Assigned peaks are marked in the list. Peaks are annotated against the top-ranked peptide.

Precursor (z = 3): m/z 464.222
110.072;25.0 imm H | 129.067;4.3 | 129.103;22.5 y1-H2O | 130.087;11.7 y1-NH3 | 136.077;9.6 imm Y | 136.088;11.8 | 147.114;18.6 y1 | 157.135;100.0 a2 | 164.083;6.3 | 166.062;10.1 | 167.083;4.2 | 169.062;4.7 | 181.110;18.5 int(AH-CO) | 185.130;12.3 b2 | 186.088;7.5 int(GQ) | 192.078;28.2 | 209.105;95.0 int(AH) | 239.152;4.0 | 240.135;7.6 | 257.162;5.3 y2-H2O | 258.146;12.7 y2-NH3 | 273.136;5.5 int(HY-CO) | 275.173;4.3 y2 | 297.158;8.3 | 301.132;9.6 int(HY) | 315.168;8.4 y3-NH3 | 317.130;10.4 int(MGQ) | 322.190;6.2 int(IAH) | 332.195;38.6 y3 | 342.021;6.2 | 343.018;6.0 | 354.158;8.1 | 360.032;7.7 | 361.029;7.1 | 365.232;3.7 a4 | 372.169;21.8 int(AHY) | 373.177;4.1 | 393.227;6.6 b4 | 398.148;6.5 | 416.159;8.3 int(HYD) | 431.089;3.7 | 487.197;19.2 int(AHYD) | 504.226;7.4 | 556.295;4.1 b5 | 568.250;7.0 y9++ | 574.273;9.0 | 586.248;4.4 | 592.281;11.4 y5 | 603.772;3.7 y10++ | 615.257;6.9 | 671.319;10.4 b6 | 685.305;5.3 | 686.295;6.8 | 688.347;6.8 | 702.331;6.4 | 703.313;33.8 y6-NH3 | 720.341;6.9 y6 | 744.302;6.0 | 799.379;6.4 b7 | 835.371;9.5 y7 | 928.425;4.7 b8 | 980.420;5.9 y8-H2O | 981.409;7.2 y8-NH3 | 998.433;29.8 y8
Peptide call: AIAHYDQQ(+0.98)MGQK (confidence 0.99)
PTMs: deamidation on Q8; Cleavages seen: 10 of 11

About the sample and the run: Species sampled: Homo sapiens. The digestion used trypsin. For these spectra the fragmentation method was HCD.